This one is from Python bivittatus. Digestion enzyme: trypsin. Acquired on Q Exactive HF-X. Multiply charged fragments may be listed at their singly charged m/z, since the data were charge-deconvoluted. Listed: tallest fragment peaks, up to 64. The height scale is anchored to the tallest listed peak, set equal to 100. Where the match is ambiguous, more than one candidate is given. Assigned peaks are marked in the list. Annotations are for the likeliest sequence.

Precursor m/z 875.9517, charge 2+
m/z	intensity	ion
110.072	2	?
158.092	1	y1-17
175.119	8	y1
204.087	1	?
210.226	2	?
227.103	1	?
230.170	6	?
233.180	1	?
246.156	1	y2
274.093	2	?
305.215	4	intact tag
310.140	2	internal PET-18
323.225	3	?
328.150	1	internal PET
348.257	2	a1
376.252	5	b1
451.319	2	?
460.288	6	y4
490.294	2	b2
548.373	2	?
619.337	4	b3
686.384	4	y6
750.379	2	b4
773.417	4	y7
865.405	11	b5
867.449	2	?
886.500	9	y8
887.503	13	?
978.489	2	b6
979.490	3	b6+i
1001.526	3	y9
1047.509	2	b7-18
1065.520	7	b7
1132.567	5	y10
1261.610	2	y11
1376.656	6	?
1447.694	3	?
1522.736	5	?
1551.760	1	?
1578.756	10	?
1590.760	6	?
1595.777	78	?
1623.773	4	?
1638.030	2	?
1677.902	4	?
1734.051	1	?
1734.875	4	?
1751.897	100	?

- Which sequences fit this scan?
  (tmtpro)-ANEMDISPETLAR
Confidence: 99%

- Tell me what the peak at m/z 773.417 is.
  The peak at m/z 773.417 comes from y7, that is, the last 7 residues (SPETLAR), charge 1+.